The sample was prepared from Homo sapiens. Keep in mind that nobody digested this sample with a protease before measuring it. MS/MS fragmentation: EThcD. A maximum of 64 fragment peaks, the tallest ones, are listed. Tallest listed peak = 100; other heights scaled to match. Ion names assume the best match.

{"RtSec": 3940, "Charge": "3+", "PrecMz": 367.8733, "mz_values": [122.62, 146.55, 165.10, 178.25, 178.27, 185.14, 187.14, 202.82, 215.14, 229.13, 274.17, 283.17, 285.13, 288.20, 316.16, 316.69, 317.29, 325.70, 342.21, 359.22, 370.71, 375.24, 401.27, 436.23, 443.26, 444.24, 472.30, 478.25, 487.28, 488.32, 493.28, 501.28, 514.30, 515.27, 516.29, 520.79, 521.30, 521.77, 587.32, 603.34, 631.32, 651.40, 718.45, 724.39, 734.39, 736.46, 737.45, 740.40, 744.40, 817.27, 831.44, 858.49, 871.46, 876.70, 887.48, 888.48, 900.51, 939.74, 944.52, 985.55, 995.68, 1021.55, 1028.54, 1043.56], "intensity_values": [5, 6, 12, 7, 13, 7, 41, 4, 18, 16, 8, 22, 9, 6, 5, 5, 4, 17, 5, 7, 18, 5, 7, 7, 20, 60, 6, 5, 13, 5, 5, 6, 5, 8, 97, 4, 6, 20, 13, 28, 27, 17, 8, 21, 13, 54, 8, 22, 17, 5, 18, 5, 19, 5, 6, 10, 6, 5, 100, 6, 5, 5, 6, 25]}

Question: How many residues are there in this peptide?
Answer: 9 residues in total.

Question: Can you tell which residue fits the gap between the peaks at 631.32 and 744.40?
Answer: The distance between the peaks is 113.08, which fits the residue mass of leucine or isoleucine (L/I), 113.08.

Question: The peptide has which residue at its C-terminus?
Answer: R = arginine.

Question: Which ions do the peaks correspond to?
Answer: 187.14 [a2], 215.14 [b2], 285.13 [int(FH)], 288.20 [y2], 316.16 [c5 2+], 359.22 [z3], 370.71 [y6 2+], 375.24 [y3], 436.23 [z7 2+], 444.24 [y7 2+], 472.30 [z4], 488.32 [y4], 516.29 [c4], 587.32 [z5], 603.34 [y5], 631.32 [c5], 724.39 [z6], 740.40 [y6], 744.40 [c6], 831.44 [c7], 871.46 [z7], 887.48 [y7], 944.52 [c8], 985.55 [z8+H]

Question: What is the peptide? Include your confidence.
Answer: TIFHDISLR (confidence 0.99)

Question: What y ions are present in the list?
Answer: y2, y3, y4, y5, y6 and y7.